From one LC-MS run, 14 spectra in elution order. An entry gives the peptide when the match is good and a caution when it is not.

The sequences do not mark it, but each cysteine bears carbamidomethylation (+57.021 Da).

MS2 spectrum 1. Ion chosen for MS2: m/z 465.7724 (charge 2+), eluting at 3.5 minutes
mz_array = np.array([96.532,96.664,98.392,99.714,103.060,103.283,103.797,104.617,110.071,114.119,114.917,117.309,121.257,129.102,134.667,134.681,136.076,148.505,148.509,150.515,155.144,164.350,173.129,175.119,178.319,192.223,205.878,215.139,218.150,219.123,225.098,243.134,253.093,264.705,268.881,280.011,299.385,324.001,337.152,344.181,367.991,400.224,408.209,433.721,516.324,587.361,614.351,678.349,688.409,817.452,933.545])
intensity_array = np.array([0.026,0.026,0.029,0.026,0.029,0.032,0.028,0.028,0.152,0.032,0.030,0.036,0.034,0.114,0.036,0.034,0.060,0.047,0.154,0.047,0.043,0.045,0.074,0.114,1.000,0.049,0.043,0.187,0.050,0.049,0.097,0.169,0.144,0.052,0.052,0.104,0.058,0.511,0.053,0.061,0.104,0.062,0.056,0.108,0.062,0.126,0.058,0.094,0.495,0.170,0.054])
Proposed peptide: IETAVNKR (prob. 85%)
Calculated mass: 929.5294 Da
Order not shown by the fragments: V5-K7
Fragment matches: 688.409 y(6), 215.139 a(2), 817.452 y(7), 243.134 b(2), 587.361 y(5), 175.119 y(1), 516.324 y(4), 344.181 b(3)

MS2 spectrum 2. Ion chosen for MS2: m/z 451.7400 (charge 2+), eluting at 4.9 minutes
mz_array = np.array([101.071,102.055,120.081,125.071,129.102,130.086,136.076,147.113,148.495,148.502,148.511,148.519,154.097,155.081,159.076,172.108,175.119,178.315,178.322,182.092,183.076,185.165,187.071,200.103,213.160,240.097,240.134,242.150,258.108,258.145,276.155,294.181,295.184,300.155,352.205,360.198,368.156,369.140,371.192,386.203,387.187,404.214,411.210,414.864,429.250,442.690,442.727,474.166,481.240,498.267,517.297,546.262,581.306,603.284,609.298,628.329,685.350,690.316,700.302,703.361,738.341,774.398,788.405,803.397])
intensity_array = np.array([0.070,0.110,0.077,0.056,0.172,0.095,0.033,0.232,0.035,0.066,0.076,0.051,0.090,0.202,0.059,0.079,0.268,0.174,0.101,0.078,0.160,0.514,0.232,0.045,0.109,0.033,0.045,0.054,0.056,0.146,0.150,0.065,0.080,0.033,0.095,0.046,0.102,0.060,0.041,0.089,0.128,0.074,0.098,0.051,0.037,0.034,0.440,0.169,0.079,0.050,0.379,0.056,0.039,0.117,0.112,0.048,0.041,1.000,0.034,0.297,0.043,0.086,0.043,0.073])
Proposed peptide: VISGGEQGR (prob. 80%)
Fragment matches: 690.316 y(7), 185.165 a(2), 175.119 y(1), 258.145 int ISG, 603.284 y(6), 102.055 E immonium, 213.160 b(2), 803.397 y(8), 101.071 Q immonium, 546.262 y(5), 360.198 y(3), 240.134 int ISG-H2O

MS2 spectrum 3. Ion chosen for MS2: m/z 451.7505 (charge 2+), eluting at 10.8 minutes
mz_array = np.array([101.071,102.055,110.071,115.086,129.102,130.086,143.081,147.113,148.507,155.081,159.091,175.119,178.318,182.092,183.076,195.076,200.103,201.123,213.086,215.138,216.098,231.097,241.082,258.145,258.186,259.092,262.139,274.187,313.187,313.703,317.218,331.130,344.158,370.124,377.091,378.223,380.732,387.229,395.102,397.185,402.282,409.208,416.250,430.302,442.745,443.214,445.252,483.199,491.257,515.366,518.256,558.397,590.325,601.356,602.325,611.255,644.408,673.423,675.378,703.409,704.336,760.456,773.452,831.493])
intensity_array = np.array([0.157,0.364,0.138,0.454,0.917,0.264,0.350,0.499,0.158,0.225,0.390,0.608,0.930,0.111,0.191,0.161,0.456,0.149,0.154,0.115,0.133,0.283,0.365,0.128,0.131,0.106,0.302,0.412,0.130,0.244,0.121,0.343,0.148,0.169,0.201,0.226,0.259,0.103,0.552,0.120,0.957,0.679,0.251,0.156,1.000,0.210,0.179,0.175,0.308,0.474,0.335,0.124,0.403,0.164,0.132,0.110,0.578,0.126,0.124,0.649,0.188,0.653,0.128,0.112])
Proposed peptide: not identified

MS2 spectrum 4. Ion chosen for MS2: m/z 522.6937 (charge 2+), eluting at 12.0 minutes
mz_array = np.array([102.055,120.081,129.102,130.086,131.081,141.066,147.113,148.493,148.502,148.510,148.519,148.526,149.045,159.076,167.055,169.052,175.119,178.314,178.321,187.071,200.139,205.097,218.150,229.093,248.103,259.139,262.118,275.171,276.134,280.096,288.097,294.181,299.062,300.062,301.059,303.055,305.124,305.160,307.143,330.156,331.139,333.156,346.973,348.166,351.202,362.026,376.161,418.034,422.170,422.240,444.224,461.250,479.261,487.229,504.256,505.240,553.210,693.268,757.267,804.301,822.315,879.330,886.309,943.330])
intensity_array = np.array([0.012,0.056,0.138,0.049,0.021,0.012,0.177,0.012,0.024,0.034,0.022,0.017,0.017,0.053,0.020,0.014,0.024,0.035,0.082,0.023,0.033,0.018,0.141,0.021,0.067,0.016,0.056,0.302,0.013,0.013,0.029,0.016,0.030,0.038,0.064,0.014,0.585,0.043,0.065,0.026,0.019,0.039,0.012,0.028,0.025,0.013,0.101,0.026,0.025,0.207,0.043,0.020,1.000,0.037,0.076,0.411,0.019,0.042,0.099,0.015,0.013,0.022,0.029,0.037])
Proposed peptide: TGEGM(+15.99)MDCK (prob. 85%) / TGEGMM(+15.99)DCK (prob. 5%)
Same sequence; the site is what is uncertain.
Calculated mass: 1043.3722 Da
Order not shown by the fragments: G4-M5
Fragment matches (top candidate): 147.113 y(1), 129.102 y(1)-H2O, 757.267 y(6), 307.143 y(2), 159.076 b(2), 130.086 y(1)-NH3, 693.268 y(6)-CH4SO, 943.330 y(8), 886.309 y(7), 422.170 y(3), 879.330 y(8)-CH4SO, 131.081 a(2), 553.210 y(4), 822.315 y(7)-CH4SO, 102.055 E immonium, 141.066 b(2)-H2O

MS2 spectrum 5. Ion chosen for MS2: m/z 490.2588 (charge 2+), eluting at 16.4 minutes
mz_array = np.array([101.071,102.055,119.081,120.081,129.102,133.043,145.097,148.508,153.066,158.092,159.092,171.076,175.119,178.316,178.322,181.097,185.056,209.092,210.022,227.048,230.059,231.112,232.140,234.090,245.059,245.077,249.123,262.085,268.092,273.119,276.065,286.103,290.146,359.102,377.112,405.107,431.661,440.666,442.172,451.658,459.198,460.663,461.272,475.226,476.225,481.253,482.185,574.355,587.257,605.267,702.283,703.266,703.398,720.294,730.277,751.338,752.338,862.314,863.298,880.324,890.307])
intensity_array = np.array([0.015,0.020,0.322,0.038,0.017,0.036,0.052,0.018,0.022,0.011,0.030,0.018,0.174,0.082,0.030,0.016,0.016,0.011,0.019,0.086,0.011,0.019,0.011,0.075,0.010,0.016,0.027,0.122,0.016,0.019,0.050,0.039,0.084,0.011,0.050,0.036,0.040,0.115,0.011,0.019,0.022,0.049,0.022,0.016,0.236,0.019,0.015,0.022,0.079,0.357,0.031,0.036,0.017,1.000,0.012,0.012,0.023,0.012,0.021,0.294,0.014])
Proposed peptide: EFELAKDK (prob. 65%)
Fragment matches: 120.081 F immonium, 249.123 a(2), 574.355 y(5), 461.272 y(4), 102.055 a(1), 481.253 precursor-H2O^2+, 703.398 y(6), 129.102 y(1)-H2O

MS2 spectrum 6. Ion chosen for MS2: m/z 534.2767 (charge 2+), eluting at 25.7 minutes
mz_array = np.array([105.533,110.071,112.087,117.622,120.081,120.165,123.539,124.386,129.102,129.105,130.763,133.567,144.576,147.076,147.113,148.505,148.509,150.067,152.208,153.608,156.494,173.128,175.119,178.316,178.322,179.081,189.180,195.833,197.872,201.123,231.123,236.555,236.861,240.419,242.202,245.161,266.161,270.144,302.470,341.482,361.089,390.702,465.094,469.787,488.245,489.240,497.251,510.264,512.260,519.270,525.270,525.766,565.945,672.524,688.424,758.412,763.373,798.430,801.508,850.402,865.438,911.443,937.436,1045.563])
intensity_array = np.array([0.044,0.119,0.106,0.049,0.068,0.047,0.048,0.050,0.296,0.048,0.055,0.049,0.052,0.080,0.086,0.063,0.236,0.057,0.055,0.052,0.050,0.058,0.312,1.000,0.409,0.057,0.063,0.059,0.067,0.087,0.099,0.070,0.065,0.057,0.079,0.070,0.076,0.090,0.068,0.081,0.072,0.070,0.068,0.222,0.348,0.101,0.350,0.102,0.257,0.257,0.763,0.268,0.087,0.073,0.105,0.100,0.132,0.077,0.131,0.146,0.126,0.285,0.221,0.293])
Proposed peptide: no confident match

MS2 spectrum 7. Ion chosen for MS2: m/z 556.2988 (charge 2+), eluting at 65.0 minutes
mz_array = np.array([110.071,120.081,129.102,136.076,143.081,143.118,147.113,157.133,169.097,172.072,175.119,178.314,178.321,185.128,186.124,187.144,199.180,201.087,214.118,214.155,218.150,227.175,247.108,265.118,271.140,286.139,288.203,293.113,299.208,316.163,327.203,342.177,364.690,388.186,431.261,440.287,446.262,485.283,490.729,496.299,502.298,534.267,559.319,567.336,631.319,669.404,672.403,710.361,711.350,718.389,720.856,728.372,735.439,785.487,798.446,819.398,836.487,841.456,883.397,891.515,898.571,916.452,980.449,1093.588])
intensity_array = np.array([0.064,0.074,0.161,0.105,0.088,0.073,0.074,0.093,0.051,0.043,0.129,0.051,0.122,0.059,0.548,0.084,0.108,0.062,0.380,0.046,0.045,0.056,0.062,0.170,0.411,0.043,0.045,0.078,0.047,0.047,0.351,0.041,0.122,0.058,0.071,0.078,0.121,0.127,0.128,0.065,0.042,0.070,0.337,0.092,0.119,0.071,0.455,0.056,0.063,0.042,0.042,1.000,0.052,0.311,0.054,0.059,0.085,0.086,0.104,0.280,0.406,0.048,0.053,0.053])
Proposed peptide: AAQLPPPFDR (prob. 95%)
Calculated mass: 1110.5822 Da
Order not shown by the fragments: P7-D9
Fragment matches: 728.372 y(6), 271.140 b(3), 175.119 y(1), 364.690 y(6)^2+, 631.319 y(5), 143.081 b(2), 841.456 y(7), 120.081 F immonium, 534.267 y(4), 711.350 y(6)-NH3, 710.361 y(6)-H2O, 316.163 y(5)^2+

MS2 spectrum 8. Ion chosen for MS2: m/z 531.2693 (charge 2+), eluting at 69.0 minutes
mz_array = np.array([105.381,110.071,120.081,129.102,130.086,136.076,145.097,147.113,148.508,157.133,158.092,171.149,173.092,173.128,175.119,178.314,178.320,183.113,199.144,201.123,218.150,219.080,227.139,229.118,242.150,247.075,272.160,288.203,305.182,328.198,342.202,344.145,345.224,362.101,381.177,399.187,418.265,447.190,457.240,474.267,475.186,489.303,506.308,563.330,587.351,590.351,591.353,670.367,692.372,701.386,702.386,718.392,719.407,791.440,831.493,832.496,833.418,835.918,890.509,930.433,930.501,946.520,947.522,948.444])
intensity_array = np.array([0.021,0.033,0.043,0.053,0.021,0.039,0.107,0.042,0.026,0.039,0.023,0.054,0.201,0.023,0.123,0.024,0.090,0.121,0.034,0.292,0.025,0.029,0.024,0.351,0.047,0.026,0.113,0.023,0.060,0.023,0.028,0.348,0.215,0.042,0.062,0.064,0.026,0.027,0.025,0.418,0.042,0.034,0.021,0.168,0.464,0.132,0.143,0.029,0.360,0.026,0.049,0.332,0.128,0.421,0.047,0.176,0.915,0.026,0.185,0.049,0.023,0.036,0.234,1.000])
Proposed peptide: IDDMIEGLR (prob. 99%)
Calculated mass: 1060.5223 Da
Order not shown by the fragments: none
Fragment matches: 948.444 y(8), 833.418 y(7), 587.351 y(5), 474.267 y(4), 229.118 b(2), 344.145 b(3), 718.392 y(6), 201.123 a(2), 345.224 y(3), 175.119 y(1), 930.433 y(8)-H2O, 362.101 int DDM, 475.186 b(4), 219.080 int DM-CO, 447.190 a(4), 247.075 int DM, 457.240 y(4)-NH3, 288.203 y(2), 158.092 y(1)-NH3, 328.198 y(3)-NH3
Apparently also in the isolation window: IDLQTALSAK/2 at m/z 530.31, with 147.113 y(1), 218.150 y(2), 305.182 y(3), 342.202 b(3), 418.265 y(4), 489.303 y(5), 590.351 y(6), 831.493 y(8), 946.520 y(9)

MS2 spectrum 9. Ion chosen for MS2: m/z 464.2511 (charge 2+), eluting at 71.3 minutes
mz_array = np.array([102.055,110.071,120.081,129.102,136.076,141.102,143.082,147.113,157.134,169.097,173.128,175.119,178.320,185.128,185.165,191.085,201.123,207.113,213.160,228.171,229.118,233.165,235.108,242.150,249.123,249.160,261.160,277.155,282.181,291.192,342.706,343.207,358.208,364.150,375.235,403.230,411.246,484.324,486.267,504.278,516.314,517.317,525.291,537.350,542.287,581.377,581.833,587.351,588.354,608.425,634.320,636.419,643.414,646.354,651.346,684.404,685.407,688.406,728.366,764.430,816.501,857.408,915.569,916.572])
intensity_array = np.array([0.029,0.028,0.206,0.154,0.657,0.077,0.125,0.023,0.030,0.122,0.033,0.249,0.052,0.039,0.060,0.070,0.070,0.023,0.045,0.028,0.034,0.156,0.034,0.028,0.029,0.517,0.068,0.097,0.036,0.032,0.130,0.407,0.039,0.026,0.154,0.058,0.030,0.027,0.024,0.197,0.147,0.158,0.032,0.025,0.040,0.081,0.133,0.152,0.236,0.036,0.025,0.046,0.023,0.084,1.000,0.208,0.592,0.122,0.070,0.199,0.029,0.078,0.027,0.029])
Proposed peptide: YLFESLR (prob. 90%)
Calculated mass: 926.4862 Da
Order not shown by the fragments: S5-L6
Fragment matches: 651.346 y(5), 136.076 Y immonium, 249.160 a(2), 175.119 y(1), 120.081 F immonium, 764.430 y(6), 504.278 y(4), 233.165 int LF-CO, 375.235 y(3), 277.155 b(2), 201.123 int SL, 261.160 int LF, 358.208 y(3)-NH3, 173.128 int SL-CO, 102.055 E immonium, 364.150 int FES, 634.320 y(5)-NH3, 486.267 y(4)-H2O
Apparently also in the isolation window: AGLPALLDR/2 at m/z 463.28, with 242.150 b(3), 403.230 y(3), 516.314 y(4), 587.351 y(5), 684.404 y(6)

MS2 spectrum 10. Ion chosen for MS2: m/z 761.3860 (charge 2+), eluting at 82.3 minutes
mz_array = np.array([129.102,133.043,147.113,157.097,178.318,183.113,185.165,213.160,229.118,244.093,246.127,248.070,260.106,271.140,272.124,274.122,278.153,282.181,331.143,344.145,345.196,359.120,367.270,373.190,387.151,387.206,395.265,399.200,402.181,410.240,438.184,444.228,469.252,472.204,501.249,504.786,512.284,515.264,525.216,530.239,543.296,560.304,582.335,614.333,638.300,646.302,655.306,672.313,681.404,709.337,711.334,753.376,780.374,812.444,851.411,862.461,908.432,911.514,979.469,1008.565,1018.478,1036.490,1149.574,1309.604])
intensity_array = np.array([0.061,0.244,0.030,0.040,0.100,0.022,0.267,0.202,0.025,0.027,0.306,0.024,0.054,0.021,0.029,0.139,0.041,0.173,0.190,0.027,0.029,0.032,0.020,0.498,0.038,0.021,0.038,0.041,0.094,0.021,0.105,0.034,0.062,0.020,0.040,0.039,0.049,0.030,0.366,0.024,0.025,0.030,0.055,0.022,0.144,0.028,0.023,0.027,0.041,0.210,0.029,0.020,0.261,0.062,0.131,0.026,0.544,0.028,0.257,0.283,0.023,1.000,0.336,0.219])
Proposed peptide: IVCLGAGAAAISCMK (prob. 99%)
Calculated mass: 1520.7513 Da
Order not shown by the fragments: I1-V2
Fragment matches: 1036.490 y(11), 908.432 y(9), 373.190 b(3), 525.216 y(4), 1149.574 y(12), 246.127 int CL-CO, 185.165 a(2), 780.374 y(7), 979.469 y(10), 133.043 C(cam) immonium, 1309.604 y(13), 709.337 y(6), 213.160 b(2), 331.143 int CLG, 638.300 y(5), 274.122 int CL, 851.411 y(8), 438.184 y(3), 402.181 int CLGA, 129.102 y(1)-H2O, 260.106 int VC, 278.153 y(2), 147.113 y(1), 345.196 a(3), 646.302 y(13)-H2O^2+, 543.296 b(5), 248.070 int SC, 1018.478 y(11)-H2O, 655.306 y(13)^2+, 614.333 b(6), 271.140 int AGAA

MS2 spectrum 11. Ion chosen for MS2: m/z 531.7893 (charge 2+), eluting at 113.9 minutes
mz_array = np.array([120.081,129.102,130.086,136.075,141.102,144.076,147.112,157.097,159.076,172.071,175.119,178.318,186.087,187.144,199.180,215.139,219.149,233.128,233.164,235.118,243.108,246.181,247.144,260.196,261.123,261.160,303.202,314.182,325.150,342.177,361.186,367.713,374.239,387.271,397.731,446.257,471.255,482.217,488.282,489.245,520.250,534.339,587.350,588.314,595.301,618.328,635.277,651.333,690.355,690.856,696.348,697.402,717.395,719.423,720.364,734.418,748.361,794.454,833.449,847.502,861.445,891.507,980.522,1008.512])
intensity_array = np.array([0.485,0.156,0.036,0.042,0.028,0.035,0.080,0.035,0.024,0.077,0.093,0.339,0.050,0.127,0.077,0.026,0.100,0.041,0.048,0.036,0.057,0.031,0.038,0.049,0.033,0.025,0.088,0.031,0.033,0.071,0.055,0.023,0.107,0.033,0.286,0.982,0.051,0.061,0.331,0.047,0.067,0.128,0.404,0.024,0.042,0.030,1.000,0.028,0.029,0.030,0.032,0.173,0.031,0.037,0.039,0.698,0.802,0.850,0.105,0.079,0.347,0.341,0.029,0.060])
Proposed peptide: none found
Part of the spectrum fits: DRTFDLLFVNAGVK/3 at m/z 532.29, with 147.112 y(1), 246.181 y(2), 303.202 y(3), 374.239 y(4), 488.282 y(5), 520.250 b(4), 587.350 y(6), 635.277 b(5), 734.418 y(7), 748.361 b(6), 847.502 y(8), 861.445 b(7), 1008.512 b(8)

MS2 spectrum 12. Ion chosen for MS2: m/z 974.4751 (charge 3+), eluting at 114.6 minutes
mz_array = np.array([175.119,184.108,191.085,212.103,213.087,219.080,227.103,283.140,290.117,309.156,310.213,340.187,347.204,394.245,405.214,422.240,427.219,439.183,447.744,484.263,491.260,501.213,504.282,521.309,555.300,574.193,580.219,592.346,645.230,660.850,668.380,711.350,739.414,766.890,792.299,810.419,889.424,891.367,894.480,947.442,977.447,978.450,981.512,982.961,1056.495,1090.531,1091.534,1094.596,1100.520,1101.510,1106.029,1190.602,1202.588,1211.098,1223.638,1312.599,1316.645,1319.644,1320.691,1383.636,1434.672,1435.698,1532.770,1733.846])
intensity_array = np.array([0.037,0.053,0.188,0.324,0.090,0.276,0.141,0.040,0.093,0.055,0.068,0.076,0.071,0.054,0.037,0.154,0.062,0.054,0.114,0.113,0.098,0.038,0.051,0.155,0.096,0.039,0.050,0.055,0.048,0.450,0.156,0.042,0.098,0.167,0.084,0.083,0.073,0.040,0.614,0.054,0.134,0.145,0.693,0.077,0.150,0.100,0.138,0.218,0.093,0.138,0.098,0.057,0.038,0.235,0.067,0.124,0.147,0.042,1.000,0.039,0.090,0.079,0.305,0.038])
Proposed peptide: SMAPNPIVFACSNPDPEISPELAHATR (prob. 90%)
Calculated mass: 2920.3848 Da
Order not shown by the fragments: S1-M2, P4-N5, P6-I7, S12-N13, P14-D15, P20-E21, A25-T26
Fragment matches: 1320.691 y(12), 981.512 y(9), 894.480 y(8), 660.850 y(12)^2+, 212.103 int PN, 1532.770 y(14), 219.080 b(2), 1211.098 y(22)^2+, 1094.596 y(10), 191.085 a(2), 766.890 y(14)^2+, 668.380 y(6), 521.309 int PNPIV, 422.240 int PNPI, 1056.495 y(19)^2+, 1316.645 y(24)^2+, 227.103 int PE, 447.744 y(8)^2+, 484.263 y(4), 491.260 y(9)^2+, 1106.029 y(20)^2+, 555.300 y(5), 290.117 b(3), 213.087 int PD, 810.419 b(8), 982.961 y(18)^2+, 340.187 int PEI, 347.204 y(3), 310.213 int PIV, 1223.638 y(11), 427.219 int PEIS, 309.156 int PNP, 439.183 int PDPE, 947.442 y(17)^2+, 184.108 int PN-CO, 711.350 b(7), 283.140 int APN, 1733.846 y(16), 501.213 b(5), 1202.588 y(22)-NH3^2+, 175.119 y(1)

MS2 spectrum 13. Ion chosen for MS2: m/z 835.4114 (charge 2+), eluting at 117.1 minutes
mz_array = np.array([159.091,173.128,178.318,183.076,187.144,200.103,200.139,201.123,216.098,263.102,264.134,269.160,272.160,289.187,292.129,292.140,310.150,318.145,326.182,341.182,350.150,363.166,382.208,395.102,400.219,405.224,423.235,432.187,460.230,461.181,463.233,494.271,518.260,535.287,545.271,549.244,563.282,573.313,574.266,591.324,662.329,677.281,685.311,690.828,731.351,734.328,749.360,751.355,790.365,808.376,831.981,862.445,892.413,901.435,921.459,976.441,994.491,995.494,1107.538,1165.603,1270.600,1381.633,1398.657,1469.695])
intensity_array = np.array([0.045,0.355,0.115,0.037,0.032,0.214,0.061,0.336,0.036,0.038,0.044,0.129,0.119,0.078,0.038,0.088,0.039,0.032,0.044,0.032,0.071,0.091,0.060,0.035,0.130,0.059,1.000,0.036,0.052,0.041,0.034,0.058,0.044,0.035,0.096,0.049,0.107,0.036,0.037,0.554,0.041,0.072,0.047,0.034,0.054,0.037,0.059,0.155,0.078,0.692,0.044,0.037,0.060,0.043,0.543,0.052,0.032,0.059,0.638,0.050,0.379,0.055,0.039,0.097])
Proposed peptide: unknown

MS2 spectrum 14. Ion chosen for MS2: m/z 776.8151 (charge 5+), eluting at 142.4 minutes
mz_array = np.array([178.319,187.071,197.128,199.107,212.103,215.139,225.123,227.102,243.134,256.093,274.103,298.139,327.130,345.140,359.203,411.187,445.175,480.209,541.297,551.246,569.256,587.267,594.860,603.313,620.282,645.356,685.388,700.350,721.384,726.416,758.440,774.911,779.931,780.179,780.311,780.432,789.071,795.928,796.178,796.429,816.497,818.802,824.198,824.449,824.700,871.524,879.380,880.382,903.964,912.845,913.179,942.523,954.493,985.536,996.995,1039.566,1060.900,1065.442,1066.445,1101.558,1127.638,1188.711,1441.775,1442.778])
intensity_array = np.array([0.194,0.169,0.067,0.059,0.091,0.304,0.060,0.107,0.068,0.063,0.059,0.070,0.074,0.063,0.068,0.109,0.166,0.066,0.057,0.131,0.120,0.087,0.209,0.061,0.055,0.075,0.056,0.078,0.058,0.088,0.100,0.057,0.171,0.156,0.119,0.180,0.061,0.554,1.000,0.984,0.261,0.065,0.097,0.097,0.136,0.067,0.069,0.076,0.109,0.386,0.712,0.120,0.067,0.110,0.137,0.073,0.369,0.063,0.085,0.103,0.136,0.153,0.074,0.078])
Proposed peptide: EIGESALPEAM(+15.99)PWDTIRPAIKPASDPFKPFLAQLK (prob. 60%)
Fragment matches: 913.179 y(24)^3+ isotope, 912.845 y(24)^3+, 1060.900 y(28)^3+, 215.139 a(2), 816.497 y(7), 594.860 y(10)^2+, 780.432 y(14)^2+ isotope, 779.931 y(14)^2+, 445.175 int PEAM(+15.99), 1188.711 y(10), 569.256 b(6)-H2O, 985.536 y(26)^3+, 411.187 b(4)-H2O, 587.267 b(6), 700.350 b(7), 298.139 int PEA, 243.134 b(2), 256.093 int GES-H2O, 345.140 int GESA, 225.123 b(2)-H2O, 274.103 int GES

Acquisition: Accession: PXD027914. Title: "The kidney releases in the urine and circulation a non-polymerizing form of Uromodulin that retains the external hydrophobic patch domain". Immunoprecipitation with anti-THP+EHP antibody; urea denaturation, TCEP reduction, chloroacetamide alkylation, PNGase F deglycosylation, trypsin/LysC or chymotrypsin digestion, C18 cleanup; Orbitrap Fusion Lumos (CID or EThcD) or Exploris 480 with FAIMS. Proteolysis: trypsin. The method of fragmentation was HCD.